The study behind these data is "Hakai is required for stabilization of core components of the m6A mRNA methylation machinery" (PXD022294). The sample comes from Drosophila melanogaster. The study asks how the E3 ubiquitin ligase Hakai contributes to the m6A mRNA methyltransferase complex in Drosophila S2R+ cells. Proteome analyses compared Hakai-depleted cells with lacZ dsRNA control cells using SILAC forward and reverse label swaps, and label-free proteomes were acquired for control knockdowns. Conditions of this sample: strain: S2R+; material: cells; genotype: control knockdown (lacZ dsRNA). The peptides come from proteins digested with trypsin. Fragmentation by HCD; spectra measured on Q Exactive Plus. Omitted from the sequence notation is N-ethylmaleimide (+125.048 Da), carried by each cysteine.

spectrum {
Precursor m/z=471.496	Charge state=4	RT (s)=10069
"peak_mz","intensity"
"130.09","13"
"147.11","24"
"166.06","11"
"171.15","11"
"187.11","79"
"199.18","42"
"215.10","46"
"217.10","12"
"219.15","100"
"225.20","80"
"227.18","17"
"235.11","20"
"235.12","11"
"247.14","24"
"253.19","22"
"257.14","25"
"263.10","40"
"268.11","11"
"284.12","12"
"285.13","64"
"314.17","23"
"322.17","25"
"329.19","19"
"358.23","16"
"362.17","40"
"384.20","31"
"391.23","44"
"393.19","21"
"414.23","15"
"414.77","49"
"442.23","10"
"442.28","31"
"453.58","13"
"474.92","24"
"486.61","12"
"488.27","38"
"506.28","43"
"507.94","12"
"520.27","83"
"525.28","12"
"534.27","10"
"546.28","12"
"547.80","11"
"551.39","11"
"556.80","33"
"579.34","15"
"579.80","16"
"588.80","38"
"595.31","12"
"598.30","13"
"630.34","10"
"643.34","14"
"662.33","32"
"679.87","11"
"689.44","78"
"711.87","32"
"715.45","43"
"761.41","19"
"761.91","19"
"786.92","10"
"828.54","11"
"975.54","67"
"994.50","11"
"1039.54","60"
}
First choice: VFDVVFHPDALHLAM[Oxidation]R [99%]
PTMs: oxidation on M15 | Chemical formula: C87H131N23O22S | Calculated monoisotopic mass: 1881.9560 Da | Matched intensity: 52% | Bonds covered: 11 of 15 | From protein: Protein kintoun (Nop17l, Q0E9G3)
Labelled peaks: 219.15 (a2), 520.27 (y9^2), 975.54 (y9-64), 1039.54 (y9), 506.28 (y4), 362.17 (b3), 488.27 (y9-64^2), 588.80 (y10^2), 556.80 (y10-64^2), 662.33 (y11^2), 711.87 (y12^2), 442.28 (y4-64), 384.20 (int VFH), 322.17 (y5^2), 247.14 (b2), 474.92 (y12^3), 314.17 (int DVV), 393.19 (y3), 329.19 (y3-64), 761.91 (y13^2+i), 761.41 (y13^2), 579.80 (y10-18^2), 414.23 (y7^2), 579.34 (y5-64), 643.34 (y5), 284.12 (int PDA), 595.31 (y15^3), 546.28 (y14^3), 507.94 (y13^3), 679.87 (y12-64^2), 534.27 (int PDALH), 630.34 (y11-64^2)